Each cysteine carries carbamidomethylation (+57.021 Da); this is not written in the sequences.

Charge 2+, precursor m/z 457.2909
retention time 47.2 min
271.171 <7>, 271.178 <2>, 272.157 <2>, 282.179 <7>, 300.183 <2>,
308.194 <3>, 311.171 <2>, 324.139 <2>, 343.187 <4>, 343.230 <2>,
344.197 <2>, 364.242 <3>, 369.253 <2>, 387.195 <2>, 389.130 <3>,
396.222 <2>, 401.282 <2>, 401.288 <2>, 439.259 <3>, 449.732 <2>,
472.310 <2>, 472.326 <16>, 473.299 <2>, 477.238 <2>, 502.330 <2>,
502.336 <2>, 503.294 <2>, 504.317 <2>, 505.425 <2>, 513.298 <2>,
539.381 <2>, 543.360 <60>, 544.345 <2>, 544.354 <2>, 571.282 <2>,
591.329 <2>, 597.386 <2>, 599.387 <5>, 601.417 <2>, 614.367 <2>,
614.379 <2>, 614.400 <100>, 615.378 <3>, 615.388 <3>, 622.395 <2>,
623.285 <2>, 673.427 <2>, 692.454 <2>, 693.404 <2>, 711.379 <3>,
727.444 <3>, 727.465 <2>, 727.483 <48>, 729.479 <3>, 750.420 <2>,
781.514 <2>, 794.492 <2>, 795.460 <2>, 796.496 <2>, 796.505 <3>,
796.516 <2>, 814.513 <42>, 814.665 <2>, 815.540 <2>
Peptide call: VSIAAALLR, probability 0.99
Monoisotopic mass: 912.5757 Da
Precursor mass error: -9.2 ppm
Cleavages seen: 6 of 8
From protein: Vitamin B12 import ATP-binding protein BtuD (NEF87_002720, A0ABY6HSE9)
Residues: 224-232
Organism: Candidatus Lokiarchaeum
Observed mass: 912.567 Da
Order not fixed by the main ion series: L7-R9
Ion assignments: y3 = 401.288, y4 = 472.326, y5 = 543.360, y6 = 614.400, y7 = 727.483, y7²⁺ = 364.242, y8 = 814.513, b6 = 513.298, y2-NH3 = 271.178, y8-H2O = 796.505, b3-H2O = 282.179, internal AALL = 369.253

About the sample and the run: In terms of species, the sample is from Candidatus Lokiarchaeum ossiferum. Sample conditions: material: formaldehyde-crosslinked cell lysate; treatment: IgG beads (control); extract: immunoprecipitation, on-bead digest. Enzyme used for proteolysis: trypsin. The instrument in this experiment was timsTOF HT.